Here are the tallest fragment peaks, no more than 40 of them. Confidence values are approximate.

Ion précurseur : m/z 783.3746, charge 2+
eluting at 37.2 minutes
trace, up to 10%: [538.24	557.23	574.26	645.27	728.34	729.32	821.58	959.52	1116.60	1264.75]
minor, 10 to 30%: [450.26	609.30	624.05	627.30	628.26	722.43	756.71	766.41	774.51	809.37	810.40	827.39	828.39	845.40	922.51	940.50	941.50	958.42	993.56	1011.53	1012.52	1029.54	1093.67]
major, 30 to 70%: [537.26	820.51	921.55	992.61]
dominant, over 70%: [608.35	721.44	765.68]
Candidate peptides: {"DGEGNTATVLASSTSR": 0.99}
Modified residues: none; Theoretical neutral mass: 1564.7329 Da; Matched intensity: 82%; Backbone bonds with an ion: 9 of 15; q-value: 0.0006; Protein's organism: Butyrivibrio fibrisolvens; Observed mass: 1564.735 Da
Peaks accounted for: y4 at 450.26, y5 at 537.26, y6 at 608.35, y7 at 721.44, y8 at 820.51, y9 at 921.55, y10 at 992.61, y11 at 1093.67, y13 at 1264.75, b6 at 574.26, b7 at 645.27, b9 at 845.40, b10 at 958.42, b11 at 1029.54, b12 at 1116.60, y13-H2O++ at 624.05, b6-NH3 at 557.23, b7-H2O at 627.30, b7-NH3 at 628.26, b8-H2O at 728.34, b8-NH3 at 729.32, b9-H2O at 827.39, b10-H2O at 940.50, b11-H2O at 1011.53, precursor-H2O++ at 774.51, y5 isotope at 538.24, y6 isotope at 609.30, y7 isotope at 722.43, y8 isotope at 821.58, y9 isotope at 922.51, b10 isotope at 959.52, y10 isotope at 993.56

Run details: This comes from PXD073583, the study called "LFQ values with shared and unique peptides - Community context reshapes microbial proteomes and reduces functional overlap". Recorded for this sample: medium: YCFA medium. Digestion of the proteins employed trypsin. Ion dissociation was performed by CID. Expect fragment mass errors of up to 0.5 m/z.